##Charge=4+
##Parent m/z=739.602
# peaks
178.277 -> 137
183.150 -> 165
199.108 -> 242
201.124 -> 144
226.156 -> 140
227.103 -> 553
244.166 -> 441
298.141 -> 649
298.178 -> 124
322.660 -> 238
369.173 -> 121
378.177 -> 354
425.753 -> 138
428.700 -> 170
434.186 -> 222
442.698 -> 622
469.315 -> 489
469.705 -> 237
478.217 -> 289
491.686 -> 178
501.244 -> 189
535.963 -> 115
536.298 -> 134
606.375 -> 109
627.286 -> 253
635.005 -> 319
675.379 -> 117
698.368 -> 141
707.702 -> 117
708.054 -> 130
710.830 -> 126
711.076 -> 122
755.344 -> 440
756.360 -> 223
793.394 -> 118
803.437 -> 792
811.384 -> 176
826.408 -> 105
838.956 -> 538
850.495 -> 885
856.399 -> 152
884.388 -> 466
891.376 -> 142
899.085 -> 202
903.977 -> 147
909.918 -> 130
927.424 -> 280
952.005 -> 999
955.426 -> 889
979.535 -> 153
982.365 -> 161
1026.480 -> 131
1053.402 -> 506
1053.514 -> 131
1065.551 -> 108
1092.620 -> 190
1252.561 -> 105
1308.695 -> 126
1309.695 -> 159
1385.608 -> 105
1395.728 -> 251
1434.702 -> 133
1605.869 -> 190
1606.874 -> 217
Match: TRQDGS(ph)QEAPEAPLSSELEPFHPKPK
P(correct): 95%
Other possibilities: -
Elemental formula: C125H196N35O46P; Share of listed intensity explained: 77%; Stretches of unproven order: T1-D4, G5-E8, P10-E11, P13-L14, S16-E17, P20-F21, P23-K24, P25-K26
Identified fragments: 199.108 internal PE-CO, 201.124 internal LS, 226.156 y2-H2O+, 227.103 internal PE, 244.166 y2+, 298.141 internal EAP, 298.178 internal PLS, 369.173 internal APEA, 378.177 b7-H3PO4++, 425.753 y7++, 442.698 b8-H3PO4++, 469.315 y4+, 478.217 b9-H3PO4++, 491.686 b8++, 501.244 b4+, 535.963 y14+++, 536.298 y14+++ M+1, 606.375 y5+, 627.286 b6-H3PO4+, 635.005 y17+++, 698.368 y12++, 755.344 b7-H3PO4+, 756.360 b7-H3PO4+ M+1, 803.437 y14++, 838.956 y15++, 850.495 y7+, 884.388 b8-H3PO4+, 952.005 y17++, 955.426 b9-H3PO4+, 979.535 y8+, 982.365 b8+, 1053.402 b9+, 1092.620 y9+, 1252.561 b12-H3PO4+, 1308.695 y11+, 1309.695 y11+ M+1, 1395.728 y12+, 1605.869 y14+, 1606.874 y14+ M+1

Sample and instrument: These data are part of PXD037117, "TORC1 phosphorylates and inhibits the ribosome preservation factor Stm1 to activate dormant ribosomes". Species in the dataset: Saccharomyces cerevisiae and Homo sapiens. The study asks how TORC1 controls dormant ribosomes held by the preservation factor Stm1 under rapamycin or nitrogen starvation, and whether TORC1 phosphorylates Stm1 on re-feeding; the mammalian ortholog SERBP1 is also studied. Conditions of this sample: extract: phosphopeptides (Fe(III)-IMAC enrichment). The instrument in this experiment was Orbitrap Fusion Lumos.